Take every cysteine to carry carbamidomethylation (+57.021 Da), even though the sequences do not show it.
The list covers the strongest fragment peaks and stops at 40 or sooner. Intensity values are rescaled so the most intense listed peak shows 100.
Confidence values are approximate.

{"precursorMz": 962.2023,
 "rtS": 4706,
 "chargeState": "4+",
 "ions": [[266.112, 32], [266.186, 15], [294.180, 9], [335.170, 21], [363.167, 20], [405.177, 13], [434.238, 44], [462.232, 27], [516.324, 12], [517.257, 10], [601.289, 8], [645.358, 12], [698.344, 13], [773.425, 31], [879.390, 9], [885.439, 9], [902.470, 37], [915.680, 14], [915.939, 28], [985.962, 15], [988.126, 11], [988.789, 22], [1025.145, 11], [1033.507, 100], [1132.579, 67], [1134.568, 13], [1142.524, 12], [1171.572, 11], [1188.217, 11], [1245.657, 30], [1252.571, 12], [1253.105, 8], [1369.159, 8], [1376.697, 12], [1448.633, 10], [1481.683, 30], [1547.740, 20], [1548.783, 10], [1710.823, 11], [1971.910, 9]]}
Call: EGPPVFEQPEMTYEKLMEYGNMLVMEQENVKR, 0.90
Calculated mass: 3844.7820 Da
Error: -0.5 ppm
Observed mass: 3844.780 Da
Stretches of unproven order: E1-G2, P4-Q8, P9-L16, M17-E18, G20-N21, N29-R32
Peak annotations: 266.11 (b3-H2O), 294.18 (PPV internal), 363.17 (b4-H2O), 405.18 (FEQ internal), 462.23 (b5-H2O), 516.32 (y4), 517.26 (y8^2+), 645.36 (y5), 698.34 (PPVFEQ internal), 773.43 (y6), 885.44 (y7-NH3), 902.47 (y7), 915.68 (y30^4+), 985.96 (y16^2+), 988.13 (y24^3+), 1033.51 (y8), 1132.58 (y9), 1188.22 (y29^3+), 1245.66 (y10), 1376.70 (y11), 1481.68 (y24^2+), 1547.74 (y13), 1710.82 (y14)

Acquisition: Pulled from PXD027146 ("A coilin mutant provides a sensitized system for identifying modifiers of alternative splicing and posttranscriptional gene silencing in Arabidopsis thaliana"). Source species: Arabidopsis thaliana. Sample details: strain: Col-0; material: seedlings; time: 2 weeks old. Proteins were cut into peptides with trypsin. Mass spectrometer: Q Exactive. Fragmentation method: HCD.